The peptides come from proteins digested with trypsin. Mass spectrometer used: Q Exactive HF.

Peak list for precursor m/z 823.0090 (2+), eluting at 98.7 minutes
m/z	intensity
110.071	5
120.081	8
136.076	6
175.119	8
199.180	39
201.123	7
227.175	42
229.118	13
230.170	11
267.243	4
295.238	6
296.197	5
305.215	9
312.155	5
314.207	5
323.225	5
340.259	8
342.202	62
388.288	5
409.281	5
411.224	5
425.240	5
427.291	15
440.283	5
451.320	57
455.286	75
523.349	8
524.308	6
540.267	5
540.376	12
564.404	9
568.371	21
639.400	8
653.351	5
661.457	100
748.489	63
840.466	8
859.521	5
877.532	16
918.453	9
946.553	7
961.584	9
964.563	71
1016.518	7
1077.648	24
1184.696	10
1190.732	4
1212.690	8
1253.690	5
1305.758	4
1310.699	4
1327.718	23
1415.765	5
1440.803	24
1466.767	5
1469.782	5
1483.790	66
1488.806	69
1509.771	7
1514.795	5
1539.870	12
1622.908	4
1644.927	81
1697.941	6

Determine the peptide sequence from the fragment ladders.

With a charge of 2+, the precursor at m/z 823.0090 amounts to 1644.003 Da as a neutral molecule.

y ions read from the C-terminal end; the starting point is water plus a proton (19.018):
y1 451.320: +432.302 = K(+304.21)
y2 564.404: +113.084 = L/I
y3 661.457: +97.053 = P
y4 748.489: +87.032 = S
y5 877.532: +129.043 = E
y6 964.563: +87.031 = S
y7 1077.648: +113.085 = L/I
y8 1190.732: +113.084 = L/I
y9 1305.758: +115.026 = D
Subtract the last y ion from the whole peptide (MH+): 339.25 = a gap, not read here

Reading the b ions from the N-terminus, with a proton (1.007) as the start:
b2 227.175: +226.168 = possibly L/I + L/I
b3 340.259: +113.084 = L/I
b4 455.286: +115.027 = D
b5 568.371: +113.085 = L/I

These singly charged ions give only part of the sequence: <226.168>LDLLSESPLK[+304.2071]. Leu and Ile weigh the same, so both are written L.

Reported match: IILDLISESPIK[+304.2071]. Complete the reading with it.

- II: calculated 226.168, observed 226.168
Whole peptide: calculated 1644.003 Da, measured 1644.003.

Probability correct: 99%
Identified fragments:
451.320,y1
564.404,y2
661.457,y3
748.489,y4
877.532,y5
964.563,y6
1077.648,y7
1190.732,y8
1305.758,y9
227.175,b2
340.259,b3
455.286,b4
568.371,b5
859.521,y5-H2O
946.553,y6-H2O
199.180,a2
427.291,a4
540.376,a5
201.123,internal-IS
229.118,internal-LD
296.197,internal-LIS-H2O
314.207,internal-LIS
342.202,internal-ILD
305.215,whole tag